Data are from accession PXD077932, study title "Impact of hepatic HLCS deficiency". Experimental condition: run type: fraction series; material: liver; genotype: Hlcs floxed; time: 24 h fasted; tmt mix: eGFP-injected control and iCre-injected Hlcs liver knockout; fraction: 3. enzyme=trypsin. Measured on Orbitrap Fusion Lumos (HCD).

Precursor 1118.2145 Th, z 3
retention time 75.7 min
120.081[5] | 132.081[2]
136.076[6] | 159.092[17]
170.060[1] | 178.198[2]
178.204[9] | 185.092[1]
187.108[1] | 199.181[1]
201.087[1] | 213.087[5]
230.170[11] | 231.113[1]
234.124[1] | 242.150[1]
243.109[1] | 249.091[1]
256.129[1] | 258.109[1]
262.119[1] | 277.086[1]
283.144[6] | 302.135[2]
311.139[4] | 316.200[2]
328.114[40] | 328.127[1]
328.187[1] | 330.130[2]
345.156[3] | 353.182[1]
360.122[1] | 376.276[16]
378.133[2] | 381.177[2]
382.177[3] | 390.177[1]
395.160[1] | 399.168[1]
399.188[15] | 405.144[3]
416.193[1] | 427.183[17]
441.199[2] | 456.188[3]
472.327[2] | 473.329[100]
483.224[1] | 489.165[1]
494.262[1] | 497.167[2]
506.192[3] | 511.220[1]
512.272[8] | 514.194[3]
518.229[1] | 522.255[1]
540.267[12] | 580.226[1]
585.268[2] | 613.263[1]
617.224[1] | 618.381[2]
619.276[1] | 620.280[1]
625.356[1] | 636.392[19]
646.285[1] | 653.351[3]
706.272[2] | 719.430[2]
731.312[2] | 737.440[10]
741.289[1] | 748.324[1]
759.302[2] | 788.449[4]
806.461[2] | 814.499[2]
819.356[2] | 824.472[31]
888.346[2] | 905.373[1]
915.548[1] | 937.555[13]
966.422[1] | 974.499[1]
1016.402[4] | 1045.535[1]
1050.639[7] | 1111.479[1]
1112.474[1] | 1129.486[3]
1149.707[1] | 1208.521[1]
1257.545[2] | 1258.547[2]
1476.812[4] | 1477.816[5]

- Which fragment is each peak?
  376.276: y1 | 473.329: y2 | 636.392: y3 | 737.440: y4 | 824.472: y5 | 937.555: y6 | 1050.639: y7 | 1149.707: y8 | 1476.812: y11 | 311.139: b2 | 382.177: b3 | 511.220: b4 | 759.302: b6 | 888.346: b7 | 1016.402: b8 | 1129.486: b9 | 1257.545: b10 | 618.381: y3-H2O | 719.430: y4-H2O | 806.461: y5-H2O | 741.289: b6-H2O | 1111.479: b9-H2O | 283.144: a2 | 483.224: a4 | 731.312: a6 | 185.092: int(PD-CO) | 201.087: int(AE) | 213.087: int(PD) | 234.124: int(NF-CO) | 242.150: int(QL) | 243.109: int(QN) | 249.091: int(TM(ox)) | 258.109: int(EQ) | 262.119: int(NF) | 277.086: int(M(ox)E) | 302.135: int(AET) | 328.114: int(PDD) | 328.187: int(DVL) | 330.130: int(DDV) | 360.122: int(ETM(ox)-H2O) | 378.133: int(ETM(ox)) | 390.177: int(QNF) | 399.168: int(WPD) | 405.144: int(M(ox)EQ) | 427.183: int(PDDV) | 506.192: int(TM(ox)EQ) | 514.194: int(WPDD) | 518.229: int(M(ox)EQL) | 540.267: int(PDDVL) | 653.351: int(PDDVLI) | 120.081: imm(F) | 136.076: imm(Y) | 159.092: imm(W) | 230.170: intact tag | 1112.474: b9-H2O M+1 | 1258.547: b10 M+1 | 1477.816: y11 M+1

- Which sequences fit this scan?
  YFAETM(ox)EQLQNFTAWPDDVLISTYPK(tmt)
Estimated probability: 0.99
Other candidates: none

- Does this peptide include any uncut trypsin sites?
  The peptide contains none.

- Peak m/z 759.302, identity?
  At m/z 759.302: b6, corresponding to the first 6 residues (YFAETM), charge 1+.

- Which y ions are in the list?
  y1, y2, y3, y4, y5, y6, y7, y8 and y11.